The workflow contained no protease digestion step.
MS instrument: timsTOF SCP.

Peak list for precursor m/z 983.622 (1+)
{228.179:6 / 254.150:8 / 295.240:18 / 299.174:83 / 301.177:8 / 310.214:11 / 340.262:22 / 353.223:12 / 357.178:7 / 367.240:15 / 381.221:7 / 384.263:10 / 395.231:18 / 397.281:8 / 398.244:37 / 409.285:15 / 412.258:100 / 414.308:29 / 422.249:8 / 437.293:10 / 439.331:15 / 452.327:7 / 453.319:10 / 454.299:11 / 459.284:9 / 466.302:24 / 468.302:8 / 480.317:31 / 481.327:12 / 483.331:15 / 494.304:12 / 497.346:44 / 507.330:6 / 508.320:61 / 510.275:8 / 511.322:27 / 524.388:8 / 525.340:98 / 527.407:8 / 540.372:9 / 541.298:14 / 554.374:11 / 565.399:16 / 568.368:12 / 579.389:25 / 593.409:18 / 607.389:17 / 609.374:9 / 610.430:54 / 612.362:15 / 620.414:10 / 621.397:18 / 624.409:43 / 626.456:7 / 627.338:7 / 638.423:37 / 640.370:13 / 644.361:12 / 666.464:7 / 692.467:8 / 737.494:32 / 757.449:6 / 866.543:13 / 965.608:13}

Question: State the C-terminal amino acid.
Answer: V (valine).

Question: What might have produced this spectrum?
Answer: LLLGQLVEV (99%)

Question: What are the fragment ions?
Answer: 459.284 is y4, 644.361 is y6, 757.449 is y7, 340.262 is b3, 397.281 is b4, 525.340 is b5, 638.423 is b6, 737.494 is b7, 866.543 is b8, 627.338 is y6-NH3, 507.330 is b5-H2O, 508.320 is b5-NH3, 620.414 is b6-H2O, 621.397 is b6-NH3, 497.346 is a5, 610.430 is a6, 965.608 is precursor-H2O, 299.174 is int. LGQ, 398.244 is int. GQLV, 412.258 is int. LLGQ